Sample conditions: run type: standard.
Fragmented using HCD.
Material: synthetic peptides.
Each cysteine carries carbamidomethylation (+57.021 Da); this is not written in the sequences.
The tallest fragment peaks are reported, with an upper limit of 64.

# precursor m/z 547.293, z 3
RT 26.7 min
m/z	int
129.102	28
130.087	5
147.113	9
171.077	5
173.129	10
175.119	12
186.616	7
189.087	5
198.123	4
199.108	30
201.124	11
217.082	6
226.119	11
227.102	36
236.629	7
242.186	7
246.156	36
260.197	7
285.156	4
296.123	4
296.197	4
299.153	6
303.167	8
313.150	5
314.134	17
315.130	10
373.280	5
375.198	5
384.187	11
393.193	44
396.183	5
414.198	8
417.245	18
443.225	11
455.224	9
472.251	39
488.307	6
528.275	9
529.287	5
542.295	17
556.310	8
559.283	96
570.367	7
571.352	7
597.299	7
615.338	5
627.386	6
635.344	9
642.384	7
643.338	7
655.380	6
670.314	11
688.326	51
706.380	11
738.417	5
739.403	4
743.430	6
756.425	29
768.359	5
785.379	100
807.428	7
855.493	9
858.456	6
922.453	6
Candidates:
  LSLKQGEVPESPEAR 99%
Modified residues: none
Formula: C70H118N20O25
Calculated monoisotopic mass: 1638.8577 Da
Bond coverage: 10 of 14
Measured neutral mass: 1638.857 Da
Order not shown by the fragments: L1-S2, L3-G6
Peaks accounted for: 173.129 is a2, 175.119 is y1, 189.087 is ES-CO internal, 199.108 is PE-CO internal, 201.124 is b2, 217.082 is ES internal, 227.102 is PE internal, 236.629 is y4^2+, 242.186 is LK internal, 246.156 is y2, 296.123 is PES-H2O internal, 296.197 is b3-H2O, 314.134 is PES internal, 315.130 is QGE internal, 375.198 is y3, 384.187 is y7-H2O^2+, 393.193 is y7^2+, 414.198 is QGEV internal, 443.225 is KQGE internal, 455.224 is y4-NH3, 472.251 is y4, 559.283 is y5, 627.386 is b6, 670.314 is y6-H2O, 688.326 is y6, 738.417 is b7-H2O, 739.403 is b7-NH3, 756.425 is b7, 768.359 is y7-NH3, 785.379 is y7, 855.493 is b8